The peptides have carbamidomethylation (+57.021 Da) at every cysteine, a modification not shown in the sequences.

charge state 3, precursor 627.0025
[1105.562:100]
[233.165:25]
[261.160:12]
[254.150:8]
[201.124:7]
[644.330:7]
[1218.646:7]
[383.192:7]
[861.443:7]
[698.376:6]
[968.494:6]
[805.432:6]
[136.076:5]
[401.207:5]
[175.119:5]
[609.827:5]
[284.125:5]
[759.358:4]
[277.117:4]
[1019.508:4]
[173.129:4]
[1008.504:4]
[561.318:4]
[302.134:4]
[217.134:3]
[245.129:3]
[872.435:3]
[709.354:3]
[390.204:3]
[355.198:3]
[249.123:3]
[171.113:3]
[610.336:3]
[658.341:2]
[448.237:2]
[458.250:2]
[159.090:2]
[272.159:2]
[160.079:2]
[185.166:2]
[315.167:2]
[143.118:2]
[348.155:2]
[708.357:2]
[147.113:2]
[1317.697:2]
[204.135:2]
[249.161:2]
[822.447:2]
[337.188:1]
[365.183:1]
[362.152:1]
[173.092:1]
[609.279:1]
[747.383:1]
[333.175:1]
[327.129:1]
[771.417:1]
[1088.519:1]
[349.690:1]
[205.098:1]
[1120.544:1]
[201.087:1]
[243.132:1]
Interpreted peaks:
1105.562 → y8
233.165 → a2
261.160 → b2
254.150 → internal ATV-H2O
201.124 → internal TV
1218.646 → y9
861.443 → y6
698.376 → y5
136.076 → Imm-Y
401.207 → internal EATV
175.119 → y1
609.827 → y9++
284.125 → internal EAT-H2O
277.117 → internal FE
173.129 → internal TV-CO
1008.504 → y7
561.318 → y4
302.134 → internal EAT
217.134 → internal PF-CO
245.129 → internal PF
390.204 → b3
249.123 → internal FE-CO
610.336 → y9++ iso1
658.341 → internal PFYHL
448.237 → y3
272.159 → internal ATV
348.155 → internal FEA
173.092 → internal AT
771.417 → internal PFYHLL
349.690 → y5++
201.087 → internal EA
Interpretation: LFEATVIPFYHLLCR (confidence 99%)
Chemical formula: C90H135N21O21S | Monoisotopic mass: 1877.9862 Da | Mass error: -0.3 ppm | Share of listed intensity explained: 75% | Bonds covered: 10 of 14 | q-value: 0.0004 | Observed mass: 1877.986 Da | Order not shown by the fragments: L1-F2, A4-V6, L13-C14

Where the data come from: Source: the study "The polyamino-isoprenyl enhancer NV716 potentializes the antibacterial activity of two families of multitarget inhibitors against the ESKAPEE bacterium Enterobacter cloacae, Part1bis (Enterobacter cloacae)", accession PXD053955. The sample originates from Enterobacter cloacae. Conditions of this sample: strain: ATCC 23355; material: cell lysate; extract: streptavidin enrichment of click-labelled proteins. Protein digestion was performed with trypsin. Mass spectrometer: Q Exactive Plus. The software merged each recognised isotope cluster into one peak at charge 1.